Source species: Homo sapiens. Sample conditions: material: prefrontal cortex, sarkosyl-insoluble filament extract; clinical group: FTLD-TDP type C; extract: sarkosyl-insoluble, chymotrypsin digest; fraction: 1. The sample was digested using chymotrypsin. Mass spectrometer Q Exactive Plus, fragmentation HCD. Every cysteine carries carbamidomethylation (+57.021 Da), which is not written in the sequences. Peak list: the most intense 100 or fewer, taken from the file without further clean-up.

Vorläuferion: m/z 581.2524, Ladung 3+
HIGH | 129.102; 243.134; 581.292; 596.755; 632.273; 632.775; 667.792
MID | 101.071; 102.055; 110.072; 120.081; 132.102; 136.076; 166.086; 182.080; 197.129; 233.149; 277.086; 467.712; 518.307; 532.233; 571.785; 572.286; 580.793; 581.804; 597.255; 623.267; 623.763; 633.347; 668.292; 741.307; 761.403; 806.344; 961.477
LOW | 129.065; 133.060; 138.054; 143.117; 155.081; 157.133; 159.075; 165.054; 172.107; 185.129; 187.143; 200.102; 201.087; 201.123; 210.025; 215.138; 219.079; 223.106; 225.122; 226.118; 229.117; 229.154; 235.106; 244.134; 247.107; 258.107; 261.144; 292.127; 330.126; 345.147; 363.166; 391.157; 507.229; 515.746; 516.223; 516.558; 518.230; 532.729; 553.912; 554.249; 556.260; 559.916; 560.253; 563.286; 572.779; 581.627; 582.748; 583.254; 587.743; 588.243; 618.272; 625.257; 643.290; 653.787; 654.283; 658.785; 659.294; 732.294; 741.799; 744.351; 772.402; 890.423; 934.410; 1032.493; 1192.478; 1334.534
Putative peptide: FRDHSYQEEAAM(+15.99)EL (prob. 99%)
Formula: C74H108N20O27S
Matched intensity: 55%
Stretches of unproven order: F1-H4
Fragment assignments:
132.102	y1
261.144	y2
556.260	b4
643.290	b5
806.344	b6
934.410	b7
467.712	b7^2+
532.233	b8^2+
1192.478	b9
596.755	b9^2+
632.273	b10^2+
667.792	b11^2+
741.307	b12^2+
243.134	y2-H2O
587.743	b9-H2O^2+
623.267	b10-H2O^2+
623.763	b10-NH3^2+
658.785	b11-H2O^2+
732.294	b12-H2O^2+
559.916	parent-CH4SO^3+
201.087	int EA
219.079	int AM(+15.99)
258.107	int QE
277.086	int M(+15.99)E
292.127	int YQ
330.126	int EEA
516.223	int HSYQ
101.071	imm. Q
102.055	imm. E
110.072	imm. H
120.081	imm. F
136.076	imm. Y
532.729	b8^2+ isotope
560.253	parent-CH4SO^3+ isotope
588.243	b9-H2O^2+ isotope
597.255	b9^2+ isotope
632.775	b10^2+ isotope
668.292	b11^2+ isotope